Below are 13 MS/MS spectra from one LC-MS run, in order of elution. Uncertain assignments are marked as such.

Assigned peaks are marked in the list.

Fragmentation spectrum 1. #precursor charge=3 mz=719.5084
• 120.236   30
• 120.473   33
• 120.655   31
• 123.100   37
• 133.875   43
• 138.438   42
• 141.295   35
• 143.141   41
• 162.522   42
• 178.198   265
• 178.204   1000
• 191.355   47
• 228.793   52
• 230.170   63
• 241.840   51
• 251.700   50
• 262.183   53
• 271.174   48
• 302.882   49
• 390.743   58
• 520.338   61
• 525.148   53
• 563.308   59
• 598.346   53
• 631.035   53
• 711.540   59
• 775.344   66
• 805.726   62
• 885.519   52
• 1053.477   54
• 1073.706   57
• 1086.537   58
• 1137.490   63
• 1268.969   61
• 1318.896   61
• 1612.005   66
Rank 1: no peptide assigned

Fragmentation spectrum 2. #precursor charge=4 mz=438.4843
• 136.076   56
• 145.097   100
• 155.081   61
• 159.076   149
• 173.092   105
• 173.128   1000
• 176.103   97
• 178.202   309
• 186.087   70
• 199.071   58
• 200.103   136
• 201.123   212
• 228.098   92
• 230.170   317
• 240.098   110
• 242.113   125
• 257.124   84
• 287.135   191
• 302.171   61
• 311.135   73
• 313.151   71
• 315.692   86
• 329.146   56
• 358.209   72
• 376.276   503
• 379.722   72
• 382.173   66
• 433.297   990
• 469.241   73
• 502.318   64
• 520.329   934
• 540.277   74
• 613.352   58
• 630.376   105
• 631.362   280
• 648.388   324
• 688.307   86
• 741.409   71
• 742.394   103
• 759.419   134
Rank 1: no reliable match

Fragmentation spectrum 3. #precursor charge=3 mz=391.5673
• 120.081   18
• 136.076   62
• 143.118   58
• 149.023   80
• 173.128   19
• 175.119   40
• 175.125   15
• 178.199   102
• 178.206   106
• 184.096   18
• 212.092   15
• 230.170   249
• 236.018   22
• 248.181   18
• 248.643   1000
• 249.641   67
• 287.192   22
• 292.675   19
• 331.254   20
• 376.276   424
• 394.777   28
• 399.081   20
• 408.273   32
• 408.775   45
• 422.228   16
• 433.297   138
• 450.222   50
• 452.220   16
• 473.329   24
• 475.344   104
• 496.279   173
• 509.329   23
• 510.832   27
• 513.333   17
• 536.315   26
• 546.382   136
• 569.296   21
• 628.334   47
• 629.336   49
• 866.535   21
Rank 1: not identified

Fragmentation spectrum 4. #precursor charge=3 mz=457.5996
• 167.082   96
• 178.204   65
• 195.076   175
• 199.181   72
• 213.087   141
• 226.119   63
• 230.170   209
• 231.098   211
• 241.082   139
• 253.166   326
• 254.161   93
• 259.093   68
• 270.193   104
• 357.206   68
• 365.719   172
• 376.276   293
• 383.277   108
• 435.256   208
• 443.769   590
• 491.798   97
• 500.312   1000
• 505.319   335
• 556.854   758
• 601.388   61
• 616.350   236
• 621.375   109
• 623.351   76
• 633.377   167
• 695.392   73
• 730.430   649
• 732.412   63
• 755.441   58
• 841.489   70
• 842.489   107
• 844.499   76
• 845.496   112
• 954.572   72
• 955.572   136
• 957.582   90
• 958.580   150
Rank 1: no confident match

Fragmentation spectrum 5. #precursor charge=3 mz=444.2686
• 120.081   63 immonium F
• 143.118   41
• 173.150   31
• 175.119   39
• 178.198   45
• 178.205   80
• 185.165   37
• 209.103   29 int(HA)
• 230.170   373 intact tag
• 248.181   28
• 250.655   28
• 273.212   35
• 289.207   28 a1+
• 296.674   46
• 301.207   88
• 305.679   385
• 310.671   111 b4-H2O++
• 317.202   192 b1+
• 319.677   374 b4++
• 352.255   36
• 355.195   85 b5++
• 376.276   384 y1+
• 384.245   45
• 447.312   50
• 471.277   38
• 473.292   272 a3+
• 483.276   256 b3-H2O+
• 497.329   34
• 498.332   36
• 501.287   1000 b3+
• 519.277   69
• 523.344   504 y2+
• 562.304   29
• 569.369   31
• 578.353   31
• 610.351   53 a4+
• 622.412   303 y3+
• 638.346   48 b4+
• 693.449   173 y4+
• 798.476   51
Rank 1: (tmt)-SPSHAVFK(tmt)
Assignment confidence: 95%
Modifications: a TMT 6/10/11-plex tag on the N-terminus and a TMT 6/10/11-plex tag on K8; Formula: C56[13C]8H101N13[15N]2O15; Calculated monoisotopic mass: 1329.7811 Da; Precursor mass error: +2.2 ppm

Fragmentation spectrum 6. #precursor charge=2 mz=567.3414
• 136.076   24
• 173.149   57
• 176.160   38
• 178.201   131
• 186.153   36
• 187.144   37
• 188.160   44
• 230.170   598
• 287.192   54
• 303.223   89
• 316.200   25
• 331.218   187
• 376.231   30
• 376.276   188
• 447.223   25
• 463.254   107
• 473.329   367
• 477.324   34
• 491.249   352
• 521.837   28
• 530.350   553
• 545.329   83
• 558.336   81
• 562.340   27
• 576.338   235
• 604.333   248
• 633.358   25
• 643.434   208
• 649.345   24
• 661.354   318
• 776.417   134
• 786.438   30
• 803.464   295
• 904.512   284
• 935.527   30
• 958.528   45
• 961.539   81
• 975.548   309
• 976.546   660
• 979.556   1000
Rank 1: no reliable match

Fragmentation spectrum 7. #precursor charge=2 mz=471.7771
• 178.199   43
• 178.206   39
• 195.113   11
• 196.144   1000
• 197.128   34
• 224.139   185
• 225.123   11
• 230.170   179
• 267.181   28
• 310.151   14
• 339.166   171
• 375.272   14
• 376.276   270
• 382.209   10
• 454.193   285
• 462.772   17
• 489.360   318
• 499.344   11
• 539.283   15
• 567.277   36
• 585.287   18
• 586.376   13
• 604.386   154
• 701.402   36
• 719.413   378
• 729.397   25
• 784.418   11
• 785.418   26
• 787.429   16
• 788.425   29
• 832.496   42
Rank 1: no confident match

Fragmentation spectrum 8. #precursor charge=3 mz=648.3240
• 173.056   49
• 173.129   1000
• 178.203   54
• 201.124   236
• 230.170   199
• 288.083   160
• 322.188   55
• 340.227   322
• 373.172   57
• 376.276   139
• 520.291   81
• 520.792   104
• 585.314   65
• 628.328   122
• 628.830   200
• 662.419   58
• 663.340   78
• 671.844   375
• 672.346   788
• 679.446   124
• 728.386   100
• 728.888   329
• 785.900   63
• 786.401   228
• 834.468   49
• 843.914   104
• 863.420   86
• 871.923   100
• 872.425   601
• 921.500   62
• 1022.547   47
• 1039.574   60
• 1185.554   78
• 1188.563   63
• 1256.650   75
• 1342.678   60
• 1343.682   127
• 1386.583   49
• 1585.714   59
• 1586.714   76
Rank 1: not identified

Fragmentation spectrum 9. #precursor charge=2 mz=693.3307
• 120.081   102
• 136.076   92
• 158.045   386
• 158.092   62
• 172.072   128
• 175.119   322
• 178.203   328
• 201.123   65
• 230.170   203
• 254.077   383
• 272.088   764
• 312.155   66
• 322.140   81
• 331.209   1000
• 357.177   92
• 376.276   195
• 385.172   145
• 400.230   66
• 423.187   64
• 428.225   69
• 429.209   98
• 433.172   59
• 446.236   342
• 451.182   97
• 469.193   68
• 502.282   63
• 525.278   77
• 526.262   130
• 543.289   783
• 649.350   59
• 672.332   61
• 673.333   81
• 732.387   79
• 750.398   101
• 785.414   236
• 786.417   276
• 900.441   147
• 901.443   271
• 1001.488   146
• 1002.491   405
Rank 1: none found

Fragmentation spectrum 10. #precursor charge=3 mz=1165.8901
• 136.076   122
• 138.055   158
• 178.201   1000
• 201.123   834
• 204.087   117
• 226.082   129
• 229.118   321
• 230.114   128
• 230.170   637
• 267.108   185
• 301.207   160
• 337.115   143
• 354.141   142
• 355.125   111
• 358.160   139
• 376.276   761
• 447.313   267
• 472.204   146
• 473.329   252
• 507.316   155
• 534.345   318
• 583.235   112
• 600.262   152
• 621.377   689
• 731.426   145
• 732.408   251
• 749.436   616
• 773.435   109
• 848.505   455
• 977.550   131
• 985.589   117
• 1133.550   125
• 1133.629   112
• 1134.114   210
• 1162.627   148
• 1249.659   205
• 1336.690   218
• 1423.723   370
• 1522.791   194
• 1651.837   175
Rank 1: no confident match

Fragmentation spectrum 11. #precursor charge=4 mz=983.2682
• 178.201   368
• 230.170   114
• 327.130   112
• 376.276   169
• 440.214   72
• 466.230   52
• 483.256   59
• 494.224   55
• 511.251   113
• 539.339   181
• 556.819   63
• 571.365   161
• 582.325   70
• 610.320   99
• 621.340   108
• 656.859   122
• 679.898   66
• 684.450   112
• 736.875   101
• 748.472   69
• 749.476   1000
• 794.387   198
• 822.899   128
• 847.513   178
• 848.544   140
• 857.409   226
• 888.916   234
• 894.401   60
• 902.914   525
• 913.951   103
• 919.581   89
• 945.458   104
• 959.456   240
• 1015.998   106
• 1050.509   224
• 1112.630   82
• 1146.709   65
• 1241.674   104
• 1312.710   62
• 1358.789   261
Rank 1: none found

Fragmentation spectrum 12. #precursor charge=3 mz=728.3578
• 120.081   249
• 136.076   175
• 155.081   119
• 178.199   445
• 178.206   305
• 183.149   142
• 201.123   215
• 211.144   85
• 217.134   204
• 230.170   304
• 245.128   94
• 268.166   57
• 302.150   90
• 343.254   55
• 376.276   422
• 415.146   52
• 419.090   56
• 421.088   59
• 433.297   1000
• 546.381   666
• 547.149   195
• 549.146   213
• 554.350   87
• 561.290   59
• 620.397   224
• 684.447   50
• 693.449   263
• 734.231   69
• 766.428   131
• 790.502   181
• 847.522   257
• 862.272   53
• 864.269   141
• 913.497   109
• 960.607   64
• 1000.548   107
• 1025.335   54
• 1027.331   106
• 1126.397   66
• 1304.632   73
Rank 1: unassigned

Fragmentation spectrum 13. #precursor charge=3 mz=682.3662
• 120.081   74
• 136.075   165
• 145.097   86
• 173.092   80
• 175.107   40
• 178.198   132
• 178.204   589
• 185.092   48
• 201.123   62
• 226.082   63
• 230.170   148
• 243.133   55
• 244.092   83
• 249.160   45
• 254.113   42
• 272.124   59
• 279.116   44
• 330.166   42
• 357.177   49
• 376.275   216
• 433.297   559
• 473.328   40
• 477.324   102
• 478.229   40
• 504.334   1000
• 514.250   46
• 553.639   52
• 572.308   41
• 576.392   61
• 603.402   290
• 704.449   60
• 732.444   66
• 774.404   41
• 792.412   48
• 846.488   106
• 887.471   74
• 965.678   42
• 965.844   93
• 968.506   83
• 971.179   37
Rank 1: no confident match

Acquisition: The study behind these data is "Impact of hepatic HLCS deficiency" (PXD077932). This sample is of Mus musculus origin. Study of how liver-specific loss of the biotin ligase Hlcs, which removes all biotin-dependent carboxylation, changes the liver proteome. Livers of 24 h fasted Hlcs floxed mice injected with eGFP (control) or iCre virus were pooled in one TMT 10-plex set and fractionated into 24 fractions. The protease here was trypsin. The instrument in this experiment was Orbitrap Fusion Lumos; ions were fragmented by HCD.